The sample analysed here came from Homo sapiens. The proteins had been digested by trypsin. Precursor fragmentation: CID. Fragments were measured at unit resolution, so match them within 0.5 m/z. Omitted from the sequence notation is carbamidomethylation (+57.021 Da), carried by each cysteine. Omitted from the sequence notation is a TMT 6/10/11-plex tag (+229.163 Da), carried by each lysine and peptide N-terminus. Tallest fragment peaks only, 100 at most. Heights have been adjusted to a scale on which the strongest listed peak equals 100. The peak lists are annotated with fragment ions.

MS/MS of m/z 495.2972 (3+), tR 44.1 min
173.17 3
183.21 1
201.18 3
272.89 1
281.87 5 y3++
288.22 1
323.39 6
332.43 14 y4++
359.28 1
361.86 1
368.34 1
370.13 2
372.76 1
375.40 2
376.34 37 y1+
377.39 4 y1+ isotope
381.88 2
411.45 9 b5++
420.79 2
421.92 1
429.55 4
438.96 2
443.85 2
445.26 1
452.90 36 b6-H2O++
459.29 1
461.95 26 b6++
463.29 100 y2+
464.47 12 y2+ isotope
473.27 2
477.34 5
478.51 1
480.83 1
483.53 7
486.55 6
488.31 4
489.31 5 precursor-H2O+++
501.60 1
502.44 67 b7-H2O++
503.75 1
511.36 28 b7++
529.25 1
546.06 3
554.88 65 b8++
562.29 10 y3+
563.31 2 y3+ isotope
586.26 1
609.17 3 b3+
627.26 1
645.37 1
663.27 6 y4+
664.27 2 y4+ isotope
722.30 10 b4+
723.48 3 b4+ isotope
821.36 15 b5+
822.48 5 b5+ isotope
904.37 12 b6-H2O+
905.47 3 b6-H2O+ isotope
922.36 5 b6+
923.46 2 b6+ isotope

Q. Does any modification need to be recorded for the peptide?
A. Modifications to report: none.

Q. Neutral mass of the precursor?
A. Subtract 1.00728 from the m/z and multiply the result by 3: 1482.870 Da.

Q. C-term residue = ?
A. Lysine, K.

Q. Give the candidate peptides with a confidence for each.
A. YTDLVTVSK 99%

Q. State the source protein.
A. Ras GTPase-activating-like protein IQGAP2 (IQGAP2, Q13576), residues 1197 to 1205.

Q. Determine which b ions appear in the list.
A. b3, b4, b5, b6, b7 and b8.

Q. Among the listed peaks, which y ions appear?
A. y1, y2, y3 and y4.